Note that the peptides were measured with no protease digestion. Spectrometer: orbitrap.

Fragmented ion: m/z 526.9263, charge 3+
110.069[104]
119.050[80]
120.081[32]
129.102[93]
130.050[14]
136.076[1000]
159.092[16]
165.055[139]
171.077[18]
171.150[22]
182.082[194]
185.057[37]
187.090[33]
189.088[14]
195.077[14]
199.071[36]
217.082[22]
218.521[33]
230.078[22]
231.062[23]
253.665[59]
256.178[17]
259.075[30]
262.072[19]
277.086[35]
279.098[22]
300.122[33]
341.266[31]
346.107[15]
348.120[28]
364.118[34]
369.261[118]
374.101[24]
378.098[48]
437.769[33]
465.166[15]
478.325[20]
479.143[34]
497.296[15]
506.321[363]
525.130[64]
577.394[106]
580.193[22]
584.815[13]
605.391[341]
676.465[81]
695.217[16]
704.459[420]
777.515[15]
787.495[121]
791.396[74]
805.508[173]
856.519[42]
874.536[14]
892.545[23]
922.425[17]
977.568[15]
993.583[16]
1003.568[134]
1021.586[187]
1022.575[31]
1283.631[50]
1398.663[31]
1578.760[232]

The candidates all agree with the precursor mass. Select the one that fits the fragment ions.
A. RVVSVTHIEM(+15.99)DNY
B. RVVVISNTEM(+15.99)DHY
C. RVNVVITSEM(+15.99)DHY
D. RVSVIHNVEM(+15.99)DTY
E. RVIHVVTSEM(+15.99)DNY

E, that is, RVIHVVTSEM(+15.99)DNY.

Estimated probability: 0.99
Matched peaks: 182.082 -> y1 +Y, 256.178 -> b2 +RV, 369.261 -> b3 +I, 506.321 -> b4 +H, 253.665 -> b4^2+, 605.391 -> b5 +V, 704.459 -> b6 +V, 805.508 -> b7 +T, 892.545 -> b8 +S, 1021.586 -> b9 +E, 584.815 -> b10^2+ +M(+15.99), 279.098 -> y2-NH3, 787.495 -> b7-H2O, 874.536 -> b8-H2O, 437.769 -> b8-H2O^2+, 1003.568 -> b9-H2O, 341.266 -> a3, 478.325 -> a4, 577.394 -> a5, 676.465 -> a6, 777.515 -> a7, 993.583 -> a9, 1578.760 -> precursor, 171.077 -> int. TS-H2O, 189.088 -> int. TS, 199.071 -> int. SE-H2O, 217.082 -> int. SE, 230.078 -> int. DN, 259.075 -> int. EM(+15.99)-H2O, 277.086 -> int. EM(+15.99), 346.107 -> int. SEM(+15.99)-H2O, 364.118 -> int. SEM(+15.99), 465.166 -> int. TSEM(+15.99), 479.143 -> int. SEM(+15.99)D, 136.076 -> immonium Y